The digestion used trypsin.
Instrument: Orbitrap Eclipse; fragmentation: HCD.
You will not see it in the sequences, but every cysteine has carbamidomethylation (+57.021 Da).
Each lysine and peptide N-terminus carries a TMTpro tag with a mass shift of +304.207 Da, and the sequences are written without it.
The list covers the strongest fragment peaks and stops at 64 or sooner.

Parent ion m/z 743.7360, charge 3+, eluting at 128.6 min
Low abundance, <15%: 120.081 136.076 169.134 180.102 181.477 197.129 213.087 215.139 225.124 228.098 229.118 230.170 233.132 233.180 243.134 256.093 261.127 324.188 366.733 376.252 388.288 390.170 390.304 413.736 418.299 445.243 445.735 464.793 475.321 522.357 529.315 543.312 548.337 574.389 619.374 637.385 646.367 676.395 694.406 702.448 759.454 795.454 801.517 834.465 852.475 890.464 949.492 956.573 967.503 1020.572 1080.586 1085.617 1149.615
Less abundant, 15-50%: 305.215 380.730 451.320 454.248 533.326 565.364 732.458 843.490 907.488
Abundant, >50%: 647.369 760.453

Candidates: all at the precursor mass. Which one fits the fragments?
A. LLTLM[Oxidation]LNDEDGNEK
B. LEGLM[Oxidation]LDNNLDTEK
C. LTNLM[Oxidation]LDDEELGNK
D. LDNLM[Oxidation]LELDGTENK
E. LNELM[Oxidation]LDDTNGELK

Result: D, LDNLM[Oxidation]LELDGTENK.

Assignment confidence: confident
Identified fragments: 647.369 b3, 760.453 b4, 907.488 b5, 451.320 y1, 565.364 y2, 533.326 b2, 305.215 whole tag, 843.490 b5-CH4SO, 732.458 a4, 694.406 y3, 852.475 y5, 418.299 b1, 967.503 y6, 243.134 int. LE, 1149.615 b7, 261.127 int. LM[Oxidation], 619.374 a3, 215.139 int. LE-CO, 1085.617 b7-CH4SO, 390.170 int. M[Oxidation]LE, 1020.572 b6, 233.132 int. LM[Oxidation]-CO, 390.304 a1, 548.337 y2-NH3, 676.395 y3-H2O, 949.492 y6-H2O, 795.454 y4, 1080.586 y7, 834.465 y5-H2O, 956.573 b6-CH4SO, 225.124 int. LE-H2O, 229.118 int. LD, 890.464 b5-NH3